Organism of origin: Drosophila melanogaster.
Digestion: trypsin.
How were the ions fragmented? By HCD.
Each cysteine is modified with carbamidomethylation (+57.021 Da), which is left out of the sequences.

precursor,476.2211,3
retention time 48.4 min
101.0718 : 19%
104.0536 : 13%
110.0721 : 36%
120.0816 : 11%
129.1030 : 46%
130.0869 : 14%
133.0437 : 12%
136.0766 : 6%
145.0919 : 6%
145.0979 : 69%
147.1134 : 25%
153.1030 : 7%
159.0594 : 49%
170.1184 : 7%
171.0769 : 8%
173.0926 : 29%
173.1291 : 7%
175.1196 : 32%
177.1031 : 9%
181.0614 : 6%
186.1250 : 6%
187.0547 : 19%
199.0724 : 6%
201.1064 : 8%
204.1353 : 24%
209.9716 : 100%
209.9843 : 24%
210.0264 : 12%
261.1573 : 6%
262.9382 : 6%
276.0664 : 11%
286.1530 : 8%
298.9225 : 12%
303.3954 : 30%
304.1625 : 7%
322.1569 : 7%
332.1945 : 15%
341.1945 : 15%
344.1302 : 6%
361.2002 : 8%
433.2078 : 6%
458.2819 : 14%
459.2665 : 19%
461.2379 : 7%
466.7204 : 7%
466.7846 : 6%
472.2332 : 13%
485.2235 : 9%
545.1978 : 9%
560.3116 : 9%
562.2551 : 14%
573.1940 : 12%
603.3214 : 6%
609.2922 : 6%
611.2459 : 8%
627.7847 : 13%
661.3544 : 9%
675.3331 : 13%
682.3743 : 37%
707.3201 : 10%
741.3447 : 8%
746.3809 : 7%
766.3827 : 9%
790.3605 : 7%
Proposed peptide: TAMGSCHPIMHGK
Certainty: very high
Close rivals: none in contention
Modifications: only the fixed ones
Monoisotopic mass: 1425.6315 Da
Precursor mass error: +6.9 ppm
Intensity explained: 35%
Cleavages seen: 6 of 12
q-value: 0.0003
Annotation: 104.0536 is imm(M); 110.0721 is imm(H); 129.1030 is y1-18; 130.0869 is y1-17; 133.0437 is imm(C(cam)); 145.0979 is a2; 147.1134 is y1; 173.0926 is b2; 186.1250 is y2-18; 204.1353 is y2; 341.1945 is y3; 472.2332 is y4; 627.7847 is y11^2; 682.3743 is y6